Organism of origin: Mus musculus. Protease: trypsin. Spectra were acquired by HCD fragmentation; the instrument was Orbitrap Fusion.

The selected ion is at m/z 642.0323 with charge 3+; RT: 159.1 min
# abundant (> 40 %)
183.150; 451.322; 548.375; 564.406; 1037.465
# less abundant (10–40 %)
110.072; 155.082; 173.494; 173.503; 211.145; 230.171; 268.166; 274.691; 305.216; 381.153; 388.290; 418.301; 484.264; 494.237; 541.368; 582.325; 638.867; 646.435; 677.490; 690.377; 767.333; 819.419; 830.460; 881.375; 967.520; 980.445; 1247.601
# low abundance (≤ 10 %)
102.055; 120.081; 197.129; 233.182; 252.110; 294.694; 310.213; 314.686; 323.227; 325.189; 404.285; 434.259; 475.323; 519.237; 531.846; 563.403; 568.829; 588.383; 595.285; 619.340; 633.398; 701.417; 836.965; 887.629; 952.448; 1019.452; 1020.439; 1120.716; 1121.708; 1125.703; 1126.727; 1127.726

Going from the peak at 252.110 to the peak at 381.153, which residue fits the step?
With a residue mass of 129.043, glutamate (E) matches the gap of 129.043.

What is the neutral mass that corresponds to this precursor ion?
First m/z − 1.00728, then × 3: 1923.075 Da.

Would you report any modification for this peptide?
Yes, report a TMTpro tag on K15.

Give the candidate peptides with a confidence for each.
HNELTGDNVGPLILK[+304.2071]
ID confidence: 0.99

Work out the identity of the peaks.
- 451.322: y1
- 564.406: y2
- 677.490: y3
- 887.629: y5
- 252.110: b2
- 381.153: b3
- 494.237: b4
- 595.285: b5
- 767.333: b7
- 881.375: b8
- 980.445: b9
- 1037.465: b10
- 519.237: b10++
- 1247.601: b12
- 1019.452: b10-H2O
- 1020.439: b10-NH3
- 952.448: a9
- 155.082: internal GP
- 183.150: internal PL-CO
- 211.145: internal PL
- 268.166: internal GPL
- 102.055: imm. E
- 110.072: imm. H
- 305.216: cleaved tag

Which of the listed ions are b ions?
b2, b3, b4, b5, b7, b8, b9, b10 and b12.